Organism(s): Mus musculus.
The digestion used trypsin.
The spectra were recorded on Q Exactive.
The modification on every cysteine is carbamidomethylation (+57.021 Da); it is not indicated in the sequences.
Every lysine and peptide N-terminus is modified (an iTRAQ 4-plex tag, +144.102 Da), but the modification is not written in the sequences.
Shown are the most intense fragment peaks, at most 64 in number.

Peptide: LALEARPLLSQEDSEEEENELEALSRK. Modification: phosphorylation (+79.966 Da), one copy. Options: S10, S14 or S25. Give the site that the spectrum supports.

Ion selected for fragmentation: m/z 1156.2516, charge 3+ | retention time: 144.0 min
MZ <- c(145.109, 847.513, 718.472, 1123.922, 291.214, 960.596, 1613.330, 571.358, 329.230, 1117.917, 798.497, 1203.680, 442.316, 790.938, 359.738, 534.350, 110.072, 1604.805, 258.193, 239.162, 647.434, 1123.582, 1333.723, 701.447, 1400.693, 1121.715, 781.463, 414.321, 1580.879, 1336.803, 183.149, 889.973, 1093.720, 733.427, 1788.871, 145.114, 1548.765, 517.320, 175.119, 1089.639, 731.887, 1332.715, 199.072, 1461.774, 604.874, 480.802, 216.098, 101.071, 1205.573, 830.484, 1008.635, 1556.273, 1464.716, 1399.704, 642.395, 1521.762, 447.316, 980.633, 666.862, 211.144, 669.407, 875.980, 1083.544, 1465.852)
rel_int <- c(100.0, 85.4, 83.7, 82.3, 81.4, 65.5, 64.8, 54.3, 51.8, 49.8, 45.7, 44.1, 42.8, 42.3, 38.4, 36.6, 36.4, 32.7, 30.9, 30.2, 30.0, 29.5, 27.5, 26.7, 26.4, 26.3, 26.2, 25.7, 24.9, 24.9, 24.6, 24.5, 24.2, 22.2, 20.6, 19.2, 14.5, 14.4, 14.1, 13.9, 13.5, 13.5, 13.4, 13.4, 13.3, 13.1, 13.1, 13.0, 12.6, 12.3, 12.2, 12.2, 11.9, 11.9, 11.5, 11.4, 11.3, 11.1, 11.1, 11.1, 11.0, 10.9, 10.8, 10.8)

Agreement with b(13)²⁺ at 790.938, b(11) at 1336.803 and b(13) at 1580.879 is found for S14 but not for S10. Take y(5) at 718.472, y(6) at 847.513 and y(7) at 960.596: this evidence fits S14 and not S25. The site turns out to be S14: LALEARPLLSQEDS(+79.97)EEEENELEALSRK.

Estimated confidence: very strong
Ion assignments: 291.214 y(1) | 447.316 y(2) | 534.350 y(3) | 647.434 y(4) | 718.472 y(5) | 359.738 y(5)²⁺ | 847.513 y(6) | 960.596 y(7) | 480.802 y(7)²⁺ | 1089.639 y(8) | 1203.680 y(9) | 1332.715 y(10) | 666.862 y(10)²⁺ | 1461.774 y(11) | 258.193 b(1) | 329.230 b(2) | 442.316 b(3) | 571.358 b(4) | 642.395 b(5) | 798.497 b(6) | 1008.635 b(8) | 1121.715 b(9) | 604.874 b(10)²⁺ | 1336.803 b(11) | 1465.852 b(12) | 733.427 b(12)²⁺ | 1580.879 b(13) | 790.938 b(13)²⁺ | 517.320 y(3)-NH3 | 701.447 y(5)-NH3 | 830.484 y(6)-NH3 | 1788.871 y(14)-H3PO4 | 1399.704 y(23)-H3PO4²⁺ | 1556.273 y(26)-H3PO4²⁺ | 781.463 b(6)-NH3 | 889.973 b(15)-H3PO4²⁺ | 1083.544 b(18)-H3PO4²⁺ | 414.321 a(3) | 980.633 a(8) | 1093.720 a(9) | 1123.582 p-H3PO4³⁺ | 183.149 internal-PL-CO | 211.144 internal-PL | 216.098 internal-SQ | 101.071 imm(Q) | 145.109 cleaved tag | 1123.922 p-H3PO4³⁺+i